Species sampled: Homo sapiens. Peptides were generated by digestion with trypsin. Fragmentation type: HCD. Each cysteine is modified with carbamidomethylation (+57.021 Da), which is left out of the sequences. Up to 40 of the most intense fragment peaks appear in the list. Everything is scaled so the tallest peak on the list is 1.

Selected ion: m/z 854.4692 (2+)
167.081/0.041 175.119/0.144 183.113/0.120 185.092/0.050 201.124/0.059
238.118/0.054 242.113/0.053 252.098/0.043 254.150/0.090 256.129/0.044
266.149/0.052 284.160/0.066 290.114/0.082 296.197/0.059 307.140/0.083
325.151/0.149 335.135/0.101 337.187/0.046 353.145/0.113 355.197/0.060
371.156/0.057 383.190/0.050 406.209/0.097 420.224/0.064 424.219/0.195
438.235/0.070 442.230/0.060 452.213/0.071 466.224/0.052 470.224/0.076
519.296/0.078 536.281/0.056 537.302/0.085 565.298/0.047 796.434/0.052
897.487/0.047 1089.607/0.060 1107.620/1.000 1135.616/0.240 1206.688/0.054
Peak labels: 175.119 = y1 +R, 536.281 = y4 +FVD, 796.434 = y6 +FL, 897.487 = y7 +T, 1107.620 = y9 +PL, 1206.688 = y10 +V, 1089.607 = y9-H2O, 383.190 = b4-H2O
Shortlist:
- [Acetyl]-LSASTVPLTFLFVDR - good, 90%
Modifications: acetylation on the N-terminus; Formula: C80H126N18O23; Monoisotopic mass: 1706.9243 Da; Cleavages seen: 6 of 14; Source protein: Ret finger protein-like 1 (RFPL1, O75677); Location: 226-240; Protein's organism: Homo sapiens; Precursor neutral mass: 1706.924 Da; Residues the ladder does not order: L1-T5, P7-L8, F10-L11, F12-D14